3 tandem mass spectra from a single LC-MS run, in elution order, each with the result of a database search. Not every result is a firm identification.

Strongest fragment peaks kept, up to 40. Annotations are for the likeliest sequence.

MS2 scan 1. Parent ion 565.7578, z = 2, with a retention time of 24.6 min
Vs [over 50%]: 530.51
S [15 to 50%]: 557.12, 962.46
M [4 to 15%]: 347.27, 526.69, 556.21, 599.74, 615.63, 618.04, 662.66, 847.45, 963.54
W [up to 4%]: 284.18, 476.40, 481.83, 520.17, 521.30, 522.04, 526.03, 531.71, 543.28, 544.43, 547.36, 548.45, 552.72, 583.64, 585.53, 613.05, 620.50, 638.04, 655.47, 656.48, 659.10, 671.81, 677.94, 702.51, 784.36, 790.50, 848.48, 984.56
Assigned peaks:
284.18 → b3
347.27 → y3
476.40 → y4
481.83 → y8²⁺
530.51 → y9²⁺
557.12 → precursor-H2O²⁺
655.47 → b6
784.36 → b7
847.45 → y7
848.48 → y7 iso1
962.46 → y8
963.54 → y8 iso1
984.56 → b9
Proposed sequence: APN(deam)GQWEAEK, probability 0.99
Formula: C49H71N13O18; Residues whose order the peaks leave open: G4-W6, A8-E9

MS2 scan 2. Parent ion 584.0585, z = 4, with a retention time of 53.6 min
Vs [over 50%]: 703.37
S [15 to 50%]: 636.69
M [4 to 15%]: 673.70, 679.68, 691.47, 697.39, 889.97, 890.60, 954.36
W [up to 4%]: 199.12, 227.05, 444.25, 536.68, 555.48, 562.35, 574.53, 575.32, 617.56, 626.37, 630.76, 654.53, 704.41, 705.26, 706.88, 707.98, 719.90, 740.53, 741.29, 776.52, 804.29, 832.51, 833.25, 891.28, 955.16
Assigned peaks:
199.12 → a2
227.05 → b2
617.56 → y17³⁺
636.69 → y18³⁺
679.68 → y19³⁺
697.39 → y20-H2O³⁺ or y20-NH3³⁺
703.37 → y20³⁺
705.26 → y12²⁺
804.29 → y14²⁺
832.51 → y15²⁺
889.97 → y16²⁺
954.36 → y18²⁺
Proposed sequence: IIAEGAN(deam)GPTTMGADKIFLERK, probability 0.65

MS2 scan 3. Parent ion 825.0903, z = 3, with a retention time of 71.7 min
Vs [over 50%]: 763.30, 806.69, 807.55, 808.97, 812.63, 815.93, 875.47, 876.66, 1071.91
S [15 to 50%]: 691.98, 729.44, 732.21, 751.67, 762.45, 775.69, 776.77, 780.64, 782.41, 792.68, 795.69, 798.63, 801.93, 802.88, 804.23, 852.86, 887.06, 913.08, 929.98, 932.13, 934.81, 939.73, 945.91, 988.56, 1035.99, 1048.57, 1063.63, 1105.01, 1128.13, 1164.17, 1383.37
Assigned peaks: no assignments
Proposed sequence: no reliable match

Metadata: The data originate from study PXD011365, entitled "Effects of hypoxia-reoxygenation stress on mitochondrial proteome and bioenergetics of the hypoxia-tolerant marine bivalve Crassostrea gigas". The sample was sourced from Magallana gigas. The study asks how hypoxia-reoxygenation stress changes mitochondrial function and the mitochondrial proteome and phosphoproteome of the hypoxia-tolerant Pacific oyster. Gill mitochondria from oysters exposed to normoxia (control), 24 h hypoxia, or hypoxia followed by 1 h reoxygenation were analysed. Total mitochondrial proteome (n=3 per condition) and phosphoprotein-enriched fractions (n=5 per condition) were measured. Sample conditions: material: gill mitochondria. Protease used: trypsin. The fragmentation method was CID. Expect fragment mass errors of up to 0.5 m/z.